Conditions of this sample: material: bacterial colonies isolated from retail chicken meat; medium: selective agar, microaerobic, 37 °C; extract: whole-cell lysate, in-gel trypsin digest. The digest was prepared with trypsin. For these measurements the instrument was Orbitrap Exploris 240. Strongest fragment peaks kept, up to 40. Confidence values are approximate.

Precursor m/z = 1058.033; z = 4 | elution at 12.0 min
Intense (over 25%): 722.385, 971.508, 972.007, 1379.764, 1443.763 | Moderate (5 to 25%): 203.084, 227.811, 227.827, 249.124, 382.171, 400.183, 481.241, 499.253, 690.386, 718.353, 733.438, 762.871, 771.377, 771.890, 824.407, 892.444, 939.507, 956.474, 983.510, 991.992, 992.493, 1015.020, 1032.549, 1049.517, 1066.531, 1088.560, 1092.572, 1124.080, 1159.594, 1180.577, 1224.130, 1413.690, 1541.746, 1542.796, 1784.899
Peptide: FTLNQNPINHYAQIEQAAFSPSNTVPGTGVSPDKM(ox)LLGR
Est. probability: 0.90
Alternative assignments: none
PTMs: oxidation on M35; Formula: C186H290N52O59S; Bonds covered: 13 of 38; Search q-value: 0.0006; Measured neutral mass: 4228.103 Da; Stretches of unproven order: F1-T2, L3-N6, P7-A12, I14-E15, P21-V25, P26-V30, S31-D33, K34-R39
Peak labels:
mz,ion
249.12,b2
400.18,internal EQAA
499.25,internal QIEQ
690.39,y14-CH4SO++
718.35,b6
722.39,y14++
733.44,y6
762.87,b13-NH3++
771.38,b13++
892.44,b15++
939.51,y19-CH4SO++
956.47,b16++
971.51,y19++
972.01,y19++ 13C
991.99,b17++
992.49,b17++ 13C
1015.02,y20++
1032.55,y9
1088.56,y21++
1124.08,y22++
1159.59,y23++
1379.76,y14-CH4SO
1413.69,b12
1443.76,y14
1541.75,b13